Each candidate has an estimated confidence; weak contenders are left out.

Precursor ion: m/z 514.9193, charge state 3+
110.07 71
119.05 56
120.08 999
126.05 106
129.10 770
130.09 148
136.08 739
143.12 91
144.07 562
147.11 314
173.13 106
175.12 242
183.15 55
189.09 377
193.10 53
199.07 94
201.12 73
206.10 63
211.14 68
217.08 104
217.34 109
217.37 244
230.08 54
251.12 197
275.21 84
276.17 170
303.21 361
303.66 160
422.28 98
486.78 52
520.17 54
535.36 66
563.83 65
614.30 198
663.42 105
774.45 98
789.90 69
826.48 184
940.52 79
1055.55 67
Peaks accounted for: 147.11 y1 +K | 275.21 y2 +K | 422.28 y3 +F | 535.36 y4 +I | 663.42 y5 +Q | 826.48 y6 +Y | 940.52 y7 +N | 1055.55 y8 +D | 614.30 y10(2+) +GD | 217.08 b2 +DT | 129.10 y1-H2O | 130.09 y1-NH3 | 199.07 b2-H2O | 189.09 a2 | 173.13 internal-TV-CO | 201.12 internal-TV | 230.08 internal-DN | 276.17 internal-FK | 120.08 immonium F | 136.08 immonium Y
Candidates, best first:
- DTVGDDNYQIFKK: 99%
Modified residues: none
Elemental formula: C68H103N17O24
Calculated mass: 1541.7362 Da
Precursor error: -0.1 ppm
Backbone bonds with an ion: 10 of 12
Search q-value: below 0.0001
Protein match: Lysine--tRNA ligase (lysS, Q8DUW8)

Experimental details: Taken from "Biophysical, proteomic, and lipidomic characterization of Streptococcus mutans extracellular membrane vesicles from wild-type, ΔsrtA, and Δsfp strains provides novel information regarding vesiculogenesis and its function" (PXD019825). The analysed material came from Streptococcus mutans serotype C. Sample details: material: cytoplasmic membrane; medium: Terleckyj defined medium; genotype: wild type. The peptides result from digestion with trypsin. The peptides were measured on Q Exactive HF.